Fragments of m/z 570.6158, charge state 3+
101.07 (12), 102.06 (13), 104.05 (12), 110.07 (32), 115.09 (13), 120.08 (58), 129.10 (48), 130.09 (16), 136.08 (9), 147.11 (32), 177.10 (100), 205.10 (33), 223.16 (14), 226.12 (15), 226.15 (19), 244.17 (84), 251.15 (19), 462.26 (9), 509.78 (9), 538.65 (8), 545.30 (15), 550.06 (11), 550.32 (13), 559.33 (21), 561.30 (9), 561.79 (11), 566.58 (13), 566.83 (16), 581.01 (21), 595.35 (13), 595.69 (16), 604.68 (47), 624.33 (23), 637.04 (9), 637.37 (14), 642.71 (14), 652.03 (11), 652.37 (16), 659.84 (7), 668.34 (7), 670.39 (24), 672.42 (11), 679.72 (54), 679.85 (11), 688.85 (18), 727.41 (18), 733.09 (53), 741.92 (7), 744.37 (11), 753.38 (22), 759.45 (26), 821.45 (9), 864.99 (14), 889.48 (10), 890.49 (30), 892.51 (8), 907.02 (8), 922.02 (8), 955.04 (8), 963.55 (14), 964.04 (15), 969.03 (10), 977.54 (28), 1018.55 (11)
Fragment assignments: 177.10 a2 | 120.08 imm(F) | 129.10 y1-H2O | 205.10 b2 | 147.11 y1 | 890.49 y8 | 759.45 y7 | 624.33 y12++ | 753.38 y14++ | 559.33 y5 | 688.85 y13++ | 130.09 y1-NH3 | 545.30 y10++ | 102.06 imm(E) | 101.07 imm(Q) | 104.05 imm(M) | 672.42 y6 | 1018.55 y9 | 744.37 y14-H2O++ | 679.85 y13-H2O++ | 509.78 y9++
Peptide: GFEEGTAQMSLGQRAK
How sure: almost certain
Mods: none; Precursor mass error: +3.1 ppm; Share of listed intensity explained: 41%; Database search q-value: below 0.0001; Protein: Peptidyl-prolyl cis-trans isomerase FKBP1B (Fkbp1b, Q9Z2I2); Protein positions: 59-74; Measured neutral mass: 1708.826 Da

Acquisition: Species of origin: Mus musculus. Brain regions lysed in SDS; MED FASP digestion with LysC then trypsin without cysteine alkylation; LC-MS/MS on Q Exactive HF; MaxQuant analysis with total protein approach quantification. Experimental condition: strain: C57BL/10J; extract: SDS lysate, MED FASP LysC and trypsin digest. The peptides come from proteins digested with trypsin. Spectra were acquired by HCD fragmentation; the instrument was Q Exactive HF.